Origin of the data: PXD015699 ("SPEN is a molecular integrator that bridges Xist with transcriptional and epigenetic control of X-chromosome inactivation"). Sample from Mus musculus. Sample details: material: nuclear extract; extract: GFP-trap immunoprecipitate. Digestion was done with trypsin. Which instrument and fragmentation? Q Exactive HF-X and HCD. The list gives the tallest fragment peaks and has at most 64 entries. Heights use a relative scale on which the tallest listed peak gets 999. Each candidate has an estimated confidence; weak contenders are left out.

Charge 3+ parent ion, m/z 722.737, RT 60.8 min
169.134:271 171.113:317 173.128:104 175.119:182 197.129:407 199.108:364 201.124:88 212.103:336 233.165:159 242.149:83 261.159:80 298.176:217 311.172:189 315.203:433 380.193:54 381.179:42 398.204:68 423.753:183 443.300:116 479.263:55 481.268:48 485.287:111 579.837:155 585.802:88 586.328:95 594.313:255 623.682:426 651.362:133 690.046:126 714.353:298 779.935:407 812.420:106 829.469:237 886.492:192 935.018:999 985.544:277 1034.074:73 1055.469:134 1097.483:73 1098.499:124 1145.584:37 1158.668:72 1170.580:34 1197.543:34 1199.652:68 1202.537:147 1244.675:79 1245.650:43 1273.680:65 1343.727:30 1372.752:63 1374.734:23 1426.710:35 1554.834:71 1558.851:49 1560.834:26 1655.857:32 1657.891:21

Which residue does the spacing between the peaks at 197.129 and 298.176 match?
Gap of 101.047 observed, consistent with residue mass 101.048 for threonine (T).

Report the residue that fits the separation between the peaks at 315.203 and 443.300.
The separation is 128.097, consistent with lysine (K) at residue mass 128.095.

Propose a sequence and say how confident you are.
VPTPNVSVVDLTCRLEKPAK
Match confidence: 99%
Not ruled out: none

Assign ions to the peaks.
169.134 a2, 171.113 int. PT-28, 197.129 b2, 199.108 int. PT, 201.124 y2-17, 212.103 int. PN, 298.176 b3, 311.172 int. PNV, 315.203 y3, 398.204 int. PNVS, 443.300 y4, 579.837 y10^2+, 623.682 y17^3+, 779.935 y14^2+, 829.469 y15^2+, 886.492 y16^2+, 935.018 y17^2+, 985.544 y18^2+, 1034.074 y19^2+, 1158.668 y10, 1372.752 y12, 1558.851 y14